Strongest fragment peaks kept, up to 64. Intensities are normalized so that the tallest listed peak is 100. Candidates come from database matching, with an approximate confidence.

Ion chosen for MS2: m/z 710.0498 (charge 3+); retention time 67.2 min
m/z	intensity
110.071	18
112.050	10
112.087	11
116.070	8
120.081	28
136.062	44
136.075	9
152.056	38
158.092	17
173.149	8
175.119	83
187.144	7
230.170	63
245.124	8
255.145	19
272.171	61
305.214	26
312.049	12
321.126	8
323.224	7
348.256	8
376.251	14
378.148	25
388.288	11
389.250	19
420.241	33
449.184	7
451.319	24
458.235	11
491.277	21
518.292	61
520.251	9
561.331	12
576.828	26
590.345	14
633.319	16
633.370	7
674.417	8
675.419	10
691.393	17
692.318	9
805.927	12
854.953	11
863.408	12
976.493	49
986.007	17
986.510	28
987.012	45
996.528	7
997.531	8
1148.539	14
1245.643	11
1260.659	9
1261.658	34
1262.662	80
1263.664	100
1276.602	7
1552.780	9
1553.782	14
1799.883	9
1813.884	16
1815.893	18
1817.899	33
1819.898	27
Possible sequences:
1. [+304.2071]-DK[+304.2071]QGDITEDETIR, probability 0.99
PTMs: a TMTpro tag on the N-terminus and a TMTpro tag on K2; Formula: C77[13C]14H152N20[15N]4O33; Calculated mass: 2127.1305 Da; Error: -1.4 ppm; Matched intensity: 29%; Bonds covered: 9 of 12; Species: Homo sapiens; Neutral mass: 2127.128 Da
Explained peaks: y(1) at 175.119, y(4) at 518.292, y(8) at 976.493, b(1) at 420.241, b(5)^2 at 576.828, whole tag at 305.214, y(3) at 389.250, y(1)-NH3 at 158.092, y(5) at 633.319, y(10) at 1148.539, b(9)^2 at 805.927, y(7) at 863.408, imm. R-NH3 at 112.087, y(12)^2 at 854.953, y(11) at 1276.602, b(6)^2 at 633.370

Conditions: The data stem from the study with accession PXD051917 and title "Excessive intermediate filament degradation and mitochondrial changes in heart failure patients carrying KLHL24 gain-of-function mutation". Source organism: Homo sapiens. Proteins were proteolysed with trypsin. Setup: Orbitrap Exploris 480, HCD.